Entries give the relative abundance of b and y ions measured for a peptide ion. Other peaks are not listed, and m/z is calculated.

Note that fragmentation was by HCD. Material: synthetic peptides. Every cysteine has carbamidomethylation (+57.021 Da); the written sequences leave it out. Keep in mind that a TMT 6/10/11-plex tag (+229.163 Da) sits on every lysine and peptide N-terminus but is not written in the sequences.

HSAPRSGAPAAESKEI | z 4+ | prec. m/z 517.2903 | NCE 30
132.102=500 = y(1)
261.145=200 = y(2)
364.203=200 = b(9)+++
367.229=100 = b(1)
387.882=400 = b(10)+++
411.561=200 = b(11)+++
453.261=100 = y(6)++
454.261=100 = b(2)
483.586=200 = b(13)+++
497.275=4600 = b(8)++
545.801=200 = b(9)++
581.320=10000 = b(10)++
602.672=5698 = b(14)+++
616.839=7300 = b(11)++
618.402=1000 = y(3)
645.686=3401 = b(15)+++
681.360=1899 = b(12)++
705.434=2300 = y(4)
724.876=100 = b(13)++
771.428=100 = y(13)++
834.477=600 = y(5)
905.514=100 = y(6)

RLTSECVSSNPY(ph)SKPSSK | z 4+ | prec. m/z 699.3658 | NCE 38
324.200=600 = y(4)++
376.276=1100 = y(1)
408.742=1400 = b(5)++
463.308=900 = y(2)
477.926=5200 = y(8)+++
488.758=3601 = b(6)++
502.829=900 = y(5)++
538.292=2000 = b(7)++
546.345=1300 = y(6)++
550.340=800 = y(3)
581.808=3000 = b(8)++
625.324=1700 = b(9)++
647.393=5801 = y(4)
660.328=500 = y(13)+++
682.346=4900 = b(10)++
716.386=10000 = y(8)++
716.690=500 = b(14)+++
773.408=1700 = y(9)++
816.478=400 = b(5)
816.924=1200 = y(10)++
860.440=2200 = y(11)++
909.974=500 = y(12)++
976.508=600 = b(6)
1075.577=400 = b(7)
1162.609=500 = b(8)
1249.641=500 = b(9)
1363.684=1000 = b(10)

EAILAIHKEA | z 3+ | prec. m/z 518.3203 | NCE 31
357.211=10000 = y(4)++
359.213=400 = b(1)
413.753=2400 = y(5)++
430.250=1000 = b(2)
449.271=900 = y(6)++
489.303=4800 = b(7)++
505.813=300 = y(7)++
543.334=4099 = b(3)
562.355=100 = y(8)++
576.355=7402 = y(3)
597.874=200 = y(9)++
656.418=4099 = b(4)
713.414=5601 = y(4)
727.455=8501 = b(5)
826.498=700 = y(5)
840.539=3701 = b(6)
897.536=500 = y(6)

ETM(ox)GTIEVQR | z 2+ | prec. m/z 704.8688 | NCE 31
175.119=10000 = y(1)
359.213=8335 = b(1)
402.246=8335 = y(3)
460.260=3333 = b(2)
644.373=1666 = y(5)
765.365=3333 = b(5)
802.442=5000 = y(7)
878.449=3333 = b(6)
1007.492=6665 = b(7)
1050.525=3333 = y(9)
1106.560=3333 = b(8)
1234.619=3333 = b(9)

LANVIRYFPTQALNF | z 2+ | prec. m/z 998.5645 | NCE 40
166.086=1500 = y(1)
280.129=2400 = y(2)
343.254=8398 = b(1)
414.291=4700 = b(2)
528.334=7002 = b(3)
530.329=700 = b(7)++
603.863=2100 = b(8)++
627.403=9902 = b(4)
652.390=1300 = b(9)++
702.914=2800 = b(10)++
740.487=3899 = b(5)
766.943=10000 = b(11)++
802.462=4600 = b(12)++
859.004=800 = b(13)++
896.588=1500 = b(6)
1206.720=1600 = b(8)
1532.879=1000 = b(11)
1653.875=800 = y(14)

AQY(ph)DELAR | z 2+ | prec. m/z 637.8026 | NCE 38
175.119=10000 = y(1)
246.156=2900 = y(2)
301.207=3401 = b(1)
359.240=4399 = y(3)
429.266=2400 = b(2)
488.283=8501 = y(4)
603.310=600 = y(5)
672.296=1300 = b(3)
787.323=7402 = b(4)
846.339=700 = y(6)
916.365=7500 = b(5)
974.398=500 = y(7)
1029.449=2900 = b(6)
1100.486=2800 = b(7)

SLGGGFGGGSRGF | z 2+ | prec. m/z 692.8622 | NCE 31
166.086=700 = y(1)
223.108=1801 = y(2)
317.202=6602 = b(1)
379.209=400 = y(3)
430.286=4800 = b(2)
466.241=200 = y(4)
487.308=1899 = b(3)
523.262=300 = y(5)
544.329=1100 = b(4)
580.284=600 = y(6)
581.812=10000 = b(11)++
601.351=1801 = b(5)
610.323=2200 = b(12)++
637.305=1300 = y(7)
748.419=2400 = b(6)
784.374=400 = y(8)
805.441=1400 = b(7)
841.395=500 = y(9)
862.462=1100 = b(8)
898.417=900 = y(10)
919.484=1000 = b(9)
955.438=2900 = y(11)
1006.516=800 = b(10)
1068.522=2000 = y(12)

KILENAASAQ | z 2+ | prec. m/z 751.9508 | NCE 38
147.076=4199 = y(1)
218.114=1801 = y(2)
305.146=300 = y(3)
376.183=100 = y(4)
528.845=10000 = b(5)++
564.363=9302 = b(6)++
587.428=2000 = b(1)
599.882=7202 = b(7)++
643.398=3999 = b(8)++
678.916=500 = b(9)++
700.512=900 = b(2)
813.596=700 = b(3)
942.639=900 = b(4)
1056.682=1400 = b(5)
1127.719=1100 = b(6)
1198.756=600 = b(7)
1285.788=300 = b(8)

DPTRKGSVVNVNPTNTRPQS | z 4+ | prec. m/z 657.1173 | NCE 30
331.161=417 = y(3)
345.197=1250 = b(1)
450.730=2500 = y(8)++
504.968=2708 = b(10)+++
507.752=417 = y(9)++
537.991=2500 = b(11)+++
576.005=10000 = b(12)+++
588.310=417 = y(5)
608.356=208 = b(13)+++
642.039=625 = b(14)+++
699.927=417 = b(9)++
702.353=1459 = y(6)
756.949=2500 = b(10)++
761.091=833 = y(19)+++
803.401=1042 = y(7)
806.483=1042 = b(11)++
863.504=2084 = b(12)++
900.453=3333 = y(8)
1014.496=625 = y(9)